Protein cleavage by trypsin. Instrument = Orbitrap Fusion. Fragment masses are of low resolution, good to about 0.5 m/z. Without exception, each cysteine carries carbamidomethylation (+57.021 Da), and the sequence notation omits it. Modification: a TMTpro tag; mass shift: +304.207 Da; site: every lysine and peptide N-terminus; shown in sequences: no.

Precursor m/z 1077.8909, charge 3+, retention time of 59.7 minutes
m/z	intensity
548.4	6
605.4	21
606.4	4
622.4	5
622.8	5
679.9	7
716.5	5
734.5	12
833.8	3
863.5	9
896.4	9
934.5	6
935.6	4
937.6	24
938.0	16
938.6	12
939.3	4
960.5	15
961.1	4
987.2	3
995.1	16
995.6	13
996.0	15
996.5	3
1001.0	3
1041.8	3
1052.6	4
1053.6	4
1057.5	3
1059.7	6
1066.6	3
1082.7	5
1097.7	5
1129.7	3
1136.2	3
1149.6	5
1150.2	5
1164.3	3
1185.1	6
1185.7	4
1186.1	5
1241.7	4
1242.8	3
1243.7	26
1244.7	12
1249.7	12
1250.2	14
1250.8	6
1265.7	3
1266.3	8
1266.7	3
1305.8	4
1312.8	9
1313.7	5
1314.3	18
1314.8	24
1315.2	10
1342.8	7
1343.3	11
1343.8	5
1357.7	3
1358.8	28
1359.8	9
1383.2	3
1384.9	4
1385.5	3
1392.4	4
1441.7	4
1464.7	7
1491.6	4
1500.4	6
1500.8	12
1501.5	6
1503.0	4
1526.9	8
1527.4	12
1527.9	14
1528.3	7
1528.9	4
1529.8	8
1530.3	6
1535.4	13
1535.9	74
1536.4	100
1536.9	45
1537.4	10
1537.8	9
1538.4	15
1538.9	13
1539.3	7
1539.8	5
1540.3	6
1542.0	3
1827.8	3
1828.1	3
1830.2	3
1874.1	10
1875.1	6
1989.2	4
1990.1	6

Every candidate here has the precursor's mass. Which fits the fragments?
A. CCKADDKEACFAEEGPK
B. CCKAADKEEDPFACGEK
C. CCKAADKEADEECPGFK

Answer: A, CCKADDKEACFAEEGPK. The b and y ion matches total 26 for A, 4 for B and 5 for C.

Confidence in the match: near certain, 99%
Peak labels:
y2	548.4
y3	605.4
y4	734.5
y5	863.5
y6	934.5
y8	1241.7
y9	1312.8
y10	1441.7
y11	1874.1
y11++	937.6
y12	1989.2
y12++	995.1
y13++	1052.6
b3	1057.5
b5	1243.7
b6	1358.8
b7++	896.4
b8++	960.5
b12++	1185.1
b13++	1249.7
b14++	1314.3
b15++	1342.8
y4-H2O	716.5
y3 M+1	606.4
y6 M+1	935.6
y8 M+1	1242.8
b5 M+1	1244.7
y9 M+1	1313.7
b6 M+1	1359.8
y11 M+1	1875.1